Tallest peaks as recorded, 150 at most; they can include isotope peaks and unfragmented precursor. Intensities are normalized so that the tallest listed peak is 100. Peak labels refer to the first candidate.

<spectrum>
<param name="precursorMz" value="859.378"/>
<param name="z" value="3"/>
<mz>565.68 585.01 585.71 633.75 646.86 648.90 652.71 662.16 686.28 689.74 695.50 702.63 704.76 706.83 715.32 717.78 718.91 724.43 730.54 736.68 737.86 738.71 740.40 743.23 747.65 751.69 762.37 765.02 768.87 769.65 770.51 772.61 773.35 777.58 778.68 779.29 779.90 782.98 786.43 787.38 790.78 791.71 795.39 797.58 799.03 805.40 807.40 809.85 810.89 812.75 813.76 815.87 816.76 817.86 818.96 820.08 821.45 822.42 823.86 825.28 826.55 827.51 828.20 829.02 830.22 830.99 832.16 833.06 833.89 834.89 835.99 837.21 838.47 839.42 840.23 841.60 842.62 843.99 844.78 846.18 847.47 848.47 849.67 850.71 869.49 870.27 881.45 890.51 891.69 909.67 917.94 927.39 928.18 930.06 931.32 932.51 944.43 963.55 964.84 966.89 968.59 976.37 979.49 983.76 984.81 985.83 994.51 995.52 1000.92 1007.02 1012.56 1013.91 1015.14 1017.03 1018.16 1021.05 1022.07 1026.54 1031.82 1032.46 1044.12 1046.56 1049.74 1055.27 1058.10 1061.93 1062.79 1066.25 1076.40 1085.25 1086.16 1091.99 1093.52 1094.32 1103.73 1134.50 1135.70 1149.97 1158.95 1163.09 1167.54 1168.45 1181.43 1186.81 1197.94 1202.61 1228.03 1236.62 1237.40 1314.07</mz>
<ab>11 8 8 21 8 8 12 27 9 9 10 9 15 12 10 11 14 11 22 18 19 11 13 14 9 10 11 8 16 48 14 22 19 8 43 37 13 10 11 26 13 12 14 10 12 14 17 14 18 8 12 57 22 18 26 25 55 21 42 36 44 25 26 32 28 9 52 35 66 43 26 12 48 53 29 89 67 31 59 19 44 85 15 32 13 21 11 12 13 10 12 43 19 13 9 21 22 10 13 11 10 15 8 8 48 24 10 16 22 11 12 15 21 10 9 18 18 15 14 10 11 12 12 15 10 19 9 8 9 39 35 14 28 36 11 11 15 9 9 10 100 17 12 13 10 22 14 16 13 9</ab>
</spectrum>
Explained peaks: 778.68 -> y19^3, 839.42 -> b6, 840.23 -> b6+i, 869.49 -> y15^2, 927.39 -> y16^2, 984.81 -> y17^2, 1093.52 -> y18^2
Suggested sequence: DQM(ox)W(diox)DDSNTLGPHEIHSYLNR (fairly high)
Molecular formula: C108H158N32O40S | Theoretical neutral mass: 2575.1034 Da | Share of listed intensity explained: 8% | Bond coverage: 5 of 20 | Precursor neutral mass: 2575.112 Da

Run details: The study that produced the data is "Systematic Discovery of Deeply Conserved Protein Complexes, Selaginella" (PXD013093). The biological source of the sample is Selaginella moellendorffii. Native extract in Tris/NaCl/NP40 buffer; SEC or triple-column ion exchange (PolyWax, PolyWax, PolyCAT) HPLC fractionation; SP3 or ultrafiltration buffer exchange, reduction/alkylation, trypsin digest, C18 desalting; 75 min data-dependent LC-MS/MS on Orbitrap Fusion/Lumos. Protease: trypsin. The instrument was Orbitrap Fusion Lumos. Fragments were measured at unit resolution, so match them within 0.5 m/z.